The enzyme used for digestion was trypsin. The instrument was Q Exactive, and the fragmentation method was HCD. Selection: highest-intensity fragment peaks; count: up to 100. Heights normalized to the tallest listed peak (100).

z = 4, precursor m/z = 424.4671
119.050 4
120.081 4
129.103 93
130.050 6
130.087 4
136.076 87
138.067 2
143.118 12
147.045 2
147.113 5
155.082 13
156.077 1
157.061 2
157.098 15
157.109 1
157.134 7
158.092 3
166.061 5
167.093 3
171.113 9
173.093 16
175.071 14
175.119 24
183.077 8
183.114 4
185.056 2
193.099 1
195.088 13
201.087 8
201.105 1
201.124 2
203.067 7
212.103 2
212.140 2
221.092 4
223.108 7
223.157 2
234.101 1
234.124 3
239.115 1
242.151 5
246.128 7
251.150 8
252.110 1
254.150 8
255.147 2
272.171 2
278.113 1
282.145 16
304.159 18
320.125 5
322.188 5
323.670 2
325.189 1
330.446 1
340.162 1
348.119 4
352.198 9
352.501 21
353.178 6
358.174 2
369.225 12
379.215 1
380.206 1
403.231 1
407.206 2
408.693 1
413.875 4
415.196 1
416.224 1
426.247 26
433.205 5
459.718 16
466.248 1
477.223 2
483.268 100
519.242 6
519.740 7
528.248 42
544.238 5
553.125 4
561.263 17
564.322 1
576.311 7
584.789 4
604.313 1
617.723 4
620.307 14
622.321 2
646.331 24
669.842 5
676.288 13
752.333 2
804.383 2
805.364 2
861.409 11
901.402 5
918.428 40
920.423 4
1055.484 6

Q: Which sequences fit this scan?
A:
* GVEAVAIHGGKDQEER, 0.99

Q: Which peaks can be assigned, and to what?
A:
a2 129.103
internal-AV-CO 143.118
b2 157.098
y1-H2O 157.109
y1-NH3 158.092
internal-HG-CO 167.093
internal-AV 171.113
internal-EA-CO 173.093
y1 175.119
internal-EA-H2O 183.077
internal-HG 195.088
internal-EA 201.087
internal-IH-CO 223.157
internal-AVA 242.151
internal-IH 251.150
internal-HGG 252.110
y2 304.159
internal-AIH 322.188
y9³⁺ 352.501
internal-GGKD 358.174
internal-HGGK 380.206
y11³⁺ 413.875
y3-H2O 415.196
y3 433.205
y8²⁺ 459.718
y9-H2O²⁺ 519.242
y9-H2O²⁺ 13C 519.740
y9²⁺ 528.248
y4-NH3 544.238
y4 561.263
y10²⁺ 584.789
y11²⁺ 620.307
y12²⁺ 669.842
y5 676.288
y6 804.383
y7 861.409
y8-NH3 901.402
y8 918.428
y9 1055.484